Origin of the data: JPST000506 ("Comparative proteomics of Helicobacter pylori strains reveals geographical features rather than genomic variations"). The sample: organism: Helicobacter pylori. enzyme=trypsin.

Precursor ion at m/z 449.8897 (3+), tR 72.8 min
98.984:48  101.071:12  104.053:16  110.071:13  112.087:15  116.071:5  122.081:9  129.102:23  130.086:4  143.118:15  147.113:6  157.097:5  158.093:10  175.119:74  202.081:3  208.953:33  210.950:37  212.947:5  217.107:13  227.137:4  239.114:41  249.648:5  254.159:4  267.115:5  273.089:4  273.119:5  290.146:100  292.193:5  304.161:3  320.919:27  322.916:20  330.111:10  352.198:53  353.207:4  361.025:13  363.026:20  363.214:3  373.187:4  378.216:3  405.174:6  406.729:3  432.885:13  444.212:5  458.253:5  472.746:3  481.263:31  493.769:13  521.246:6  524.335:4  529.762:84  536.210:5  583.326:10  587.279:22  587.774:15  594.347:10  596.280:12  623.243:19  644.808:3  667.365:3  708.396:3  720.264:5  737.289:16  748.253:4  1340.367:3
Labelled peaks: y1 = 175.119; y2 = 290.146; y3 = 405.174; y4 = 536.210; y5 = 623.243; y6 = 737.289; y10^2 = 596.280; b4^2 = 249.648; b6^2 = 363.214; b7^2 = 406.729; b9^2 = 529.762; b10^2 = 587.279; y1-17 = 158.093; y2-17 = 273.119; y6-17 = 720.264; y10-17^2 = 587.774; b3-17 = 353.207; b4-17 = 481.263; b5-17 = 594.347; b6-17 = 708.396; b9-17^2 = 521.246; p-17^3 = 444.212; internal NS = 202.081; immonium Q = 101.071; immonium M = 104.053; immonium R-17 = 112.087
Peptide: RRGQINSMDDR (confident)
Mods: none | Calculated mass: 1346.6473 Da | Explained intensity: 50% | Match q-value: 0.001 | Precursor neutral mass: 1346.647 Da | Stretches of unproven order: R2-Q4